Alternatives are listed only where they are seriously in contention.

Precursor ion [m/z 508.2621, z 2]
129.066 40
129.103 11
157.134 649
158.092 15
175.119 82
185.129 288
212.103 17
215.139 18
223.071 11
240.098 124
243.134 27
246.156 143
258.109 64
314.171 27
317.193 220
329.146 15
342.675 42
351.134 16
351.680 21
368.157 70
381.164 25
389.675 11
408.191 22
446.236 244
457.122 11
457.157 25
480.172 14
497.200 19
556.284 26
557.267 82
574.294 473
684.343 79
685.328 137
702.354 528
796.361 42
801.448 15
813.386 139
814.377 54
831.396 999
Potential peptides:
- ALEQQEAAR - firm
Mods: none
Molecular formula: C41H70N14O16
Precursor error: +0.2 ppm
Matched intensity: 93%
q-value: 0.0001
Order not fixed by the main ion series: A1-L2
Peak labels:
175.119 → y1
246.156 → y2
317.193 → y3
446.236 → y4
574.294 → y5
702.354 → y6
351.680 → y6++
831.396 → y7
185.129 → b2
314.171 → b3
158.092 → y1-NH3
556.284 → y5-H2O
557.267 → y5-NH3
684.343 → y6-H2O
685.328 → y6-NH3
342.675 → y6-H2O++
813.386 → y7-H2O
814.377 → y7-NH3
157.134 → a2
215.139 → internal-LE-CO
240.098 → internal-EQ-H2O
243.134 → internal-LE
258.109 → internal-EQ
329.146 → internal-QEA

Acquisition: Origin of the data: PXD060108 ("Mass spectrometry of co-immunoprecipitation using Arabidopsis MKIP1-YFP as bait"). Organism(s): Arabidopsis thaliana. Experimental condition: strain: Col-0; extract: anti-YFP co-immunoprecipitate. Digestion of the proteins employed trypsin. Acquisition was done on Q Exactive. Note that fragments of known charge are reported as if singly charged.